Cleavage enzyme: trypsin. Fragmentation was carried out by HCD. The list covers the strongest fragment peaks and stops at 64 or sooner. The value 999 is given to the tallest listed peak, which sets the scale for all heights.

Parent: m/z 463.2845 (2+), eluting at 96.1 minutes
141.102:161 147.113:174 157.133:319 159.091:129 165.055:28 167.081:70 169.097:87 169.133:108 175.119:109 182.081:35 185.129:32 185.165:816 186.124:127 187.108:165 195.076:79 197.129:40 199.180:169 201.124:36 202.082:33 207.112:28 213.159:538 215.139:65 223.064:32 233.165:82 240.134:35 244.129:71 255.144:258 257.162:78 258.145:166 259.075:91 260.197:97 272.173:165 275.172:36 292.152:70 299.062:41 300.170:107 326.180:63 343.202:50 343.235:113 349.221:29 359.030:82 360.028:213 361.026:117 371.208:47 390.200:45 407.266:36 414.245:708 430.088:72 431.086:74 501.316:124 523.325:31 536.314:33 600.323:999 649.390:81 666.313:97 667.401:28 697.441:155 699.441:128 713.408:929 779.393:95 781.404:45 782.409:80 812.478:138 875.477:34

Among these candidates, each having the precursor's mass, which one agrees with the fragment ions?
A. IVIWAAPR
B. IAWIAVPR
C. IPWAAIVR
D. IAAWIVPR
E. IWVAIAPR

The peptide is IVIWAAPR (A). Match counts for b and y ions: 7 for A, 5 for B, 2 for C, 4 for D and 4 for E.

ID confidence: 99%
Assignments: 175.119 -> y1, 272.173 -> y2, 414.245 -> y4, 600.323 -> y5, 713.408 -> y6, 812.478 -> y7, 213.159 -> b2, 255.144 -> y2-NH3, 326.180 -> y3-NH3, 292.152 -> y5-NH3++, 185.165 -> a2, 141.102 -> internal-AP-CO, 169.097 -> internal-AP, 240.134 -> internal-AAP, 300.170 -> internal-IW, 371.208 -> internal-IWA, 159.091 -> imm. W